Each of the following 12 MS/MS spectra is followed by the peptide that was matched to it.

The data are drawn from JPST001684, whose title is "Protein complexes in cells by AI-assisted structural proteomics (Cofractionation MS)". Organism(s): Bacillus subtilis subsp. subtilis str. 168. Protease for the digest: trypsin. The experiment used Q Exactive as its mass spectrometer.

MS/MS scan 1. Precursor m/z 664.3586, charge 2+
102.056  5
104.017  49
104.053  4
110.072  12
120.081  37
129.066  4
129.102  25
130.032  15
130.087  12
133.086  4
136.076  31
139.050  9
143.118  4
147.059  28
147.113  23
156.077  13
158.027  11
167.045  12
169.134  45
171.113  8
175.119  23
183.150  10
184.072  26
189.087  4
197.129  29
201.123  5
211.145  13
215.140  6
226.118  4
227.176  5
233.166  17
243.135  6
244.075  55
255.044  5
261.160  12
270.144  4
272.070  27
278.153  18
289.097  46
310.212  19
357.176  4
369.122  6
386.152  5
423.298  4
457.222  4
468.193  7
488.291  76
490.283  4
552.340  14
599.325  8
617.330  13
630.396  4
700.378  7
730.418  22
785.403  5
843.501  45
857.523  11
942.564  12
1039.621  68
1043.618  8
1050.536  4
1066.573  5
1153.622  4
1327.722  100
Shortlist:
  C[+71.0371]NPVLLEPIMK (confidence 0.90)
Protein: Elongation factor G (fusA, P80868)
Fragment matches: 102.056 imm. E | 104.053 imm. M | 129.102 y(1)-H2O | 130.087 y(1)-NH3 | 147.059 a(1) | 147.113 y(1) | 272.070 b(2)-NH3 | 278.153 y(2) | 289.097 b(2) | 310.212 int PVL | 369.122 b(3)-NH3 | 386.152 b(3) | 423.298 int PVLL | 468.193 b(4)-NH3 | 488.291 y(4) | 552.340 int PVLLE | 599.325 y(5)-H2O | 617.330 y(5) | 730.418 y(6) | 843.501 y(7) | 942.564 y(8) | 1039.621 y(9)

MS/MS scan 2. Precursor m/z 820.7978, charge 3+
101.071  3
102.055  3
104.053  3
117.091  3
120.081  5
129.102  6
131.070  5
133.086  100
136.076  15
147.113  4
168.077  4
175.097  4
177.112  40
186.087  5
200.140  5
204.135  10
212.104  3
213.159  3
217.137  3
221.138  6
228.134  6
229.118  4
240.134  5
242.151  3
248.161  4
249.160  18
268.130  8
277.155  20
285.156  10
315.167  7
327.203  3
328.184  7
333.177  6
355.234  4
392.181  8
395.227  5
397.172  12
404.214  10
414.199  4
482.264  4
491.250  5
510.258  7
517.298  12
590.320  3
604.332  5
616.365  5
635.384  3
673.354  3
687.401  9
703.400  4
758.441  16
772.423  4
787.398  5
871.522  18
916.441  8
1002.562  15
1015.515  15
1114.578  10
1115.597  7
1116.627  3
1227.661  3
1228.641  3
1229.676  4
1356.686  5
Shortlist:
  IYLDVVSVGATINIMLAAVLAEGK (confidence 0.99)
PTMs: none
Chemical formula: C112H190N26O33S
Mass error: +0.3 ppm
Explained intensity: 41%
Bonds covered: 14 of 23
Protein: UDP-N-acetylglucosamine 1-carboxyvinyltransferase 2 (murAB, P19670)
Order taken from the database: I1-Y2, L3-V5, S7-I12, N13-I14
Fragment matches: 102.055 imm. E | 104.053 imm. M | 129.102 y(1)-H2O | 136.076 imm. Y | 147.113 y(1) | 204.135 y(2) | 228.134 int VGA | 242.151 int AAV | 249.160 a(2) | 277.155 b(2) | 315.167 y(3)-H2O | 328.184 int LDV | 333.177 y(3) | 355.234 int LAAV | 392.181 int YLD | 404.214 y(4) | 491.250 int YLDV | 517.298 y(5) | 604.332 b(5) | 616.365 y(6) | 687.401 y(7) | 703.400 b(6) | 758.441 y(8) | 772.423 b(7)-H2O | 871.522 y(9) | 1002.562 y(10) | 1229.676 y(12)

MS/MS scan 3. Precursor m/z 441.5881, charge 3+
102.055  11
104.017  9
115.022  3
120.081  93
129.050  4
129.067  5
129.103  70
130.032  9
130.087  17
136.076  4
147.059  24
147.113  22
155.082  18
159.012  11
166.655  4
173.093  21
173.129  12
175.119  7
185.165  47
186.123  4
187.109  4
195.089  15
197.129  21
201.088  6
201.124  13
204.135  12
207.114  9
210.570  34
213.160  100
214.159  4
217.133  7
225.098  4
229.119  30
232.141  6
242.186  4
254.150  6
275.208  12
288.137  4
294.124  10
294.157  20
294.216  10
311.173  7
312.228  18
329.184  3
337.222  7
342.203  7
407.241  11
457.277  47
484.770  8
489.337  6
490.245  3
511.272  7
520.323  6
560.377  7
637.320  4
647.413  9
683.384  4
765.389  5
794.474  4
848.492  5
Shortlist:
  QLLC[+71.0371]FSATLKK (confidence 0.90)
Protein: Probable ATP-dependent RNA helicase YfmL (yfmL, O34750)
Fragment matches: 120.081 imm. F | 129.103 y(1)-H2O | 130.087 y(1)-NH3 | 147.113 y(1) | 214.159 a(2) | 275.208 y(2) | 337.222 b(3)-H2O | 484.770 y(8)++ | 489.337 y(4) | 511.272 b(4)-H2O | 560.377 y(5) | 647.413 y(6) | 794.474 y(7)

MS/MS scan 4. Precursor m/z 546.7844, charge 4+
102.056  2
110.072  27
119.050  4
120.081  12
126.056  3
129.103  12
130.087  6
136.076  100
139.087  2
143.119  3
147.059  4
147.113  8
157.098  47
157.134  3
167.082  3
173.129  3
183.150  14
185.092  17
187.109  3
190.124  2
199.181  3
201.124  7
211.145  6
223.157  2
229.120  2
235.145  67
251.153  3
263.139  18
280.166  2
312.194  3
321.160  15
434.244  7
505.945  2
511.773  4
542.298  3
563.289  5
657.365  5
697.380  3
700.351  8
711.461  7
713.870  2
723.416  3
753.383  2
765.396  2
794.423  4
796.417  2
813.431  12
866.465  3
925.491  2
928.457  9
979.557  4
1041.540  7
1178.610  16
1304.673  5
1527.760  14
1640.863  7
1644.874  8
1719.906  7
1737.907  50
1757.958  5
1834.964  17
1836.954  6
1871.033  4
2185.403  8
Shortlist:
  YVSPPLTTFHIDIHELC[+71.0371]K (confidence 0.90)
Protein: HTH-type transcriptional regulator GanR (ganR, O07008)
Fragment matches: 102.056 imm. E | 110.072 imm. H | 120.081 imm. F | 129.103 y(1)-H2O | 130.087 y(1)-NH3 | 136.076 imm. Y | 147.113 y(1) | 157.098 int SP-CO | 167.082 int SP-H2O | 183.150 int PL-CO | 185.092 int SP | 187.109 int VS | 201.124 int ID-CO | 211.145 int PL | 223.157 int HI-CO | 229.120 int ID | 235.145 a(2) | 251.153 int HI | 263.139 b(2) | 312.194 int PLT | 321.160 y(2) | 434.244 y(3) | 563.289 y(4) | 657.365 b(6) | 700.351 y(5) | 713.870 y(11)++ | 796.417 y(6)-NH3 | 813.431 y(6) | 928.457 y(7) | 1041.540 y(8) | 1178.610 y(9) | 1527.760 y(12) | 1640.863 y(13) | 1719.906 y(14)-H2O | 1737.907 y(14) | 1834.964 y(15)

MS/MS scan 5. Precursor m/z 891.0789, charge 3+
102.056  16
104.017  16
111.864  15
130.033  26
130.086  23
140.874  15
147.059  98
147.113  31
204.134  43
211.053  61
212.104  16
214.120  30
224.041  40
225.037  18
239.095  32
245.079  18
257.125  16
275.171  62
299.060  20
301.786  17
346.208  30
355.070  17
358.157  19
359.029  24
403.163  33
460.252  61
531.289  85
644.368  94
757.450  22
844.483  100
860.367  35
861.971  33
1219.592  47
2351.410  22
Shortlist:
  AEGTGDSFLTDAC[+71.0371]LDEMSLLANAAGK (confidence 0.90)
Protein: Uncharacterized protein YtrP (ytrP, O34325)
Fragment matches: 102.056 imm. E | 130.086 y(1)-NH3 | 147.113 y(1) | 204.134 y(2) | 245.079 int DE | 257.125 int ANA | 275.171 y(3) | 346.208 y(4) | 403.163 int C[+71.0371]LD | 460.252 y(5) | 531.289 y(6) | 644.368 y(7) | 757.450 y(8) | 844.483 y(9) | 860.367 b(9)-H2O | 1219.592 y(12)

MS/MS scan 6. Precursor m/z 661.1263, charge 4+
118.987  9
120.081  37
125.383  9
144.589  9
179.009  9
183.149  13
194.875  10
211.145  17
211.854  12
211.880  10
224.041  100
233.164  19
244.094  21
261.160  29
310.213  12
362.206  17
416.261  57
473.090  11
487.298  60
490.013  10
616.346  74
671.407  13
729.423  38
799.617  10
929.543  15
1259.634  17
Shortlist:
  FLTPLVISDSLLNEGLSILEAGLRA (confidence 0.90)
PTMs: none
Chemical formula: C120H201N29O37
Mass error: +0.9 ppm
Explained intensity: 66%
Bonds covered: 8 of 24
Protein: Probable 4-aminobutyrate aminotransferase (gabT, P94427)
Order taken from the database: F1-L2, P4-V6, I7-L16, S17-I18, G22-A25
Fragment matches: 120.081 imm. F | 183.149 int PL-CO | 211.145 int PL | 233.164 a(2) | 244.094 int NE | 261.160 b(2) | 310.213 int PLV | 362.206 b(3) | 416.261 y(4) | 487.298 y(5) | 616.346 y(6) | 671.407 b(6) | 729.423 y(7) | 929.543 y(9)

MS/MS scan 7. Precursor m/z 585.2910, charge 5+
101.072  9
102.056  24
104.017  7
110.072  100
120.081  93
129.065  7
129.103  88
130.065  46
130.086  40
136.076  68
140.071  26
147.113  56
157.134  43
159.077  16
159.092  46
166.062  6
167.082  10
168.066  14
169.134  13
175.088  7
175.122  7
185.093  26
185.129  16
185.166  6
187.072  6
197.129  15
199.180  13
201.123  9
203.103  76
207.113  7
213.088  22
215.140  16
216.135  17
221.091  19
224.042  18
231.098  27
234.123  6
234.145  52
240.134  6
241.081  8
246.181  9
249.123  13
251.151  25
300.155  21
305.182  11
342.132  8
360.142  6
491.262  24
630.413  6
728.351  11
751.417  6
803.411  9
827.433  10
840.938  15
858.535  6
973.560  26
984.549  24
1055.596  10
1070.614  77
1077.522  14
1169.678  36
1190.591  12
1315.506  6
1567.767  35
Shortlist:
  TEEFQKNDLHLLESDRTLFDWASK (confidence 0.90)
PTMs: none
Chemical formula: C130H196N34O43
Mass error: -0.3 ppm
Explained intensity: 54%
Bonds covered: 8 of 23
Protein: Putative NAD(P)H nitroreductase YfkO (yfkO, O34475)
Order taken from the database: T1-E2, F4-H10, L12-D20
Fragment matches: 101.072 imm. Q | 102.056 imm. E | 110.072 imm. H | 120.081 imm. F | 129.103 y(1)-H2O | 130.086 y(1)-NH3 | 147.113 y(1) | 159.077 int AS | 159.092 imm. W | 197.129 int TL-H2O | 203.103 a(2) | 213.088 b(2)-H2O | 215.140 int TL | 216.135 y(2)-H2O | 231.098 b(2) | 234.145 y(2) | 251.151 int LH | 305.182 y(3) | 342.132 b(3)-H2O | 360.142 b(3) | 491.262 y(4) | 840.938 y(14)++ | 1567.767 y(13)

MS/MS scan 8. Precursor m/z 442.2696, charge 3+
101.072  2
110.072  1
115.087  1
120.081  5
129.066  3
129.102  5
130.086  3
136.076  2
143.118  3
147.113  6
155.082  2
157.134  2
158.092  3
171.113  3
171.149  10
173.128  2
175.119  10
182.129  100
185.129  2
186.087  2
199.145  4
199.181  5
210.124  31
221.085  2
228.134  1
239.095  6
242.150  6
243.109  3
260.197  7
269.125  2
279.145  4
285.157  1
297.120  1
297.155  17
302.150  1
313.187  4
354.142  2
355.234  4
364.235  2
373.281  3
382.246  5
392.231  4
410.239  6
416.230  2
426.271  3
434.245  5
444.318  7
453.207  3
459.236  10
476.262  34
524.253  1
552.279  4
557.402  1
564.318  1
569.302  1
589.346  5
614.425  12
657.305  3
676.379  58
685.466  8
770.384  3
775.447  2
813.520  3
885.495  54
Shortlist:
  VVANGAGAAGIAIIK (confidence 0.90)
PTMs: none
Chemical formula: C59H105N17O17
Mass error: -0.4 ppm
Explained intensity: 14%
Bonds covered: 10 of 14
Protein: Bifunctional malic/malolactic enzyme (ytsJ, O34962)
Order taken from the database: A3-A6
Fragment matches: 129.102 y(1)-H2O | 130.086 y(1)-NH3 | 147.113 y(1) | 171.149 a(2) | 199.145 b(2) | 260.197 y(2) | 373.281 y(3) | 444.318 y(4) | 552.279 b(7)-NH3 | 557.402 y(5) | 569.302 b(7) | 614.425 y(6) | 685.466 y(7) | 813.520 y(9)

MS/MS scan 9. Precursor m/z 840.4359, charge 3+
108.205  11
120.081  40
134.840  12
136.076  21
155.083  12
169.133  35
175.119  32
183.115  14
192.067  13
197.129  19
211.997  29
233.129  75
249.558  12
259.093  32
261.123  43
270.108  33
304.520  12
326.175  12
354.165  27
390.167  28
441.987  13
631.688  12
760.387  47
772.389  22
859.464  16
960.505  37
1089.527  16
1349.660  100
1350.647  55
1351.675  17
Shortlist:
  EEIFGPVLTAIPYETVDEVIER (confidence 0.90)
PTMs: none
Chemical formula: C115H179N25O38
Mass error: +0.6 ppm
Explained intensity: 69%
Bonds covered: 7 of 21
Protein: Putative aldehyde dehydrogenase DhaS (dhaS, O34660)
Order taken from the database: I3-V7, L8-I11, P12-E14, D17-E21
Fragment matches: 120.081 imm. F | 136.076 imm. Y | 155.083 int GP | 169.133 int PV-CO | 175.119 y(1) | 197.129 int PV | 233.129 int PY-CO | 259.093 b(2) | 261.123 int PY | 354.165 b(3)-H2O | 390.167 int PYE | 760.387 y(6) | 772.389 b(7) | 859.464 y(7) | 960.505 y(8) | 1349.660 y(11)

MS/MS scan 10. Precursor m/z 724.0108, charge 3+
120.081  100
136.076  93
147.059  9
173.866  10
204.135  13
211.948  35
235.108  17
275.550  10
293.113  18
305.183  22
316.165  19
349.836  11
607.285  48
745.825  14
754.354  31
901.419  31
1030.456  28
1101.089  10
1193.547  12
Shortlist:
  FSVLALGDSSYEFFC[+71.0371]QTGK (confidence 0.90)
Protein: Sulfite reductase [NADPH] flavoprotein alpha-component (cysJ, O32214)
Fragment matches: 120.081 imm. F | 136.076 imm. Y | 204.135 y(2) | 235.108 b(2) | 293.113 int YE | 305.183 y(3) | 316.165 b(3)-H2O | 607.285 y(5) | 754.354 y(6) | 901.419 y(7) | 1030.456 y(8) | 1193.547 y(9)

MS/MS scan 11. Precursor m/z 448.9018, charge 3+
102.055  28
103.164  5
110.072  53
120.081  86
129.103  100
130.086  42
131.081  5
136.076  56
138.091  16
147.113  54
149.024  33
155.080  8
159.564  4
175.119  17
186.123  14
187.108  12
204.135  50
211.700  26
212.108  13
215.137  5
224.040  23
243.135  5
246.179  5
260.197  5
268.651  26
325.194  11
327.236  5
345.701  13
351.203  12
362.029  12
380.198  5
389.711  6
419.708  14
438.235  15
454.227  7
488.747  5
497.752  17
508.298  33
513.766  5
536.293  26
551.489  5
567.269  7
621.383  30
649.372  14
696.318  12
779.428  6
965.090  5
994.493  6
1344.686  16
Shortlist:
  HRELLEESFGK (confidence 0.99)
PTMs: none
Chemical formula: C59H93N17O19
Mass error: +0.2 ppm
Explained intensity: 72%
Bonds covered: 8 of 10
Protein: Uncharacterized protein YrhO (yrhO, O05405)
Order taken from the database: H1-E3
Fragment matches: 102.055 imm. E | 110.072 imm. H | 120.081 imm. F | 129.103 y(1)-H2O | 130.086 y(1)-NH3 | 147.113 y(1) | 186.123 y(2)-H2O | 187.108 y(2)-NH3 | 204.135 y(2) | 212.108 b(3)++ | 215.137 int EL-CO | 243.135 int EL | 268.651 b(4)++ | 325.194 b(5)++ | 351.203 y(3) | 389.711 b(6)++ | 438.235 y(4) | 454.227 b(7)++ | 488.747 b(8)-H2O++ | 497.752 b(8)++ | 508.298 a(4) | 536.293 b(4) | 567.269 y(5) | 621.383 a(5) | 649.372 b(5) | 696.318 y(6) | 994.493 b(8) | 1344.686 precursor

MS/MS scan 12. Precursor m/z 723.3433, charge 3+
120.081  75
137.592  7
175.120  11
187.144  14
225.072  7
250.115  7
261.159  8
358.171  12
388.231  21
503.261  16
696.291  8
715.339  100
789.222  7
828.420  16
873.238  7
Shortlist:
  TLSNEEGFESFVIPDDVGGR (confidence 0.90)
PTMs: none
Chemical formula: C94H142N24O35
Mass error: +0.5 ppm
Explained intensity: 84%
Bonds covered: 5 of 19
Protein: Glucose-6-phosphate isomerase (pgi, P80860)
Order taken from the database: T1-V12, P14-D15, V17-G19
Fragment matches: 120.081 imm. F | 175.120 y(1) | 187.144 a(2) | 358.171 y(7)++ | 388.231 y(4) | 503.261 y(5) | 715.339 y(7) | 828.420 y(8)